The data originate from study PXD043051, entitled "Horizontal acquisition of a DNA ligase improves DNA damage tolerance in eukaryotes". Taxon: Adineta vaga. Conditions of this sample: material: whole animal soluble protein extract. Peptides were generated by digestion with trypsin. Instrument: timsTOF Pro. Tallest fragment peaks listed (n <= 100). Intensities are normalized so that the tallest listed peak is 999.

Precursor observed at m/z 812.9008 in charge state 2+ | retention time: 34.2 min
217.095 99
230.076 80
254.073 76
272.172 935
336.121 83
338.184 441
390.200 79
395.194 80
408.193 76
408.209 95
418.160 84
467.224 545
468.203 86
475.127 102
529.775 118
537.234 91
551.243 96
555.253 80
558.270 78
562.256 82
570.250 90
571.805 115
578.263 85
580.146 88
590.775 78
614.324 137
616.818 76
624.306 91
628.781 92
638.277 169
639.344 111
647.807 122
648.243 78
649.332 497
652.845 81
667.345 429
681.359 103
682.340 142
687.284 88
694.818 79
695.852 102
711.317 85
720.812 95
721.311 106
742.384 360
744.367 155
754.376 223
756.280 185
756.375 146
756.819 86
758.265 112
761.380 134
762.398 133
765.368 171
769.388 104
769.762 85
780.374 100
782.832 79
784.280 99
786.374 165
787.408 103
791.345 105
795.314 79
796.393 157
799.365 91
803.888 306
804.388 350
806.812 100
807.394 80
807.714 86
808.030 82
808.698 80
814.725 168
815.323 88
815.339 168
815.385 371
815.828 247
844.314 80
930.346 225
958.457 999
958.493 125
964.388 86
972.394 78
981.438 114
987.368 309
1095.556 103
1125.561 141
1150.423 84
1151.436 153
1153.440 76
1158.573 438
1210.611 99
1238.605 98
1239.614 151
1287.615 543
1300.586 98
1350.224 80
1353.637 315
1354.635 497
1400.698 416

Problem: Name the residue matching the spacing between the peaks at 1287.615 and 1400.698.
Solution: The match is leucine or isoleucine (L/I): gap 113.083, residue mass 113.084.

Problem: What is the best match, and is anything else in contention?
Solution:
- SHLESISEQLNDPR - firm, 99%

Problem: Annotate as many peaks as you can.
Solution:
958.457  y8
272.172  y2
467.224  b4
1287.615  y11
1354.635  b12 13C
649.332  b6-H2O
338.184  b3
1158.573  y10
667.345  b6
1400.698  y12
742.384  y6
804.388  p-NH3++
1353.637  b12
803.888  p-H2O++
754.376  b7
614.324  y5
639.344  a6
769.388  y13++
1210.611  a11
1238.605  b11
230.076  internal-ND

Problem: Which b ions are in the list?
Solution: b3, b4, b6, b7, b11 and b12.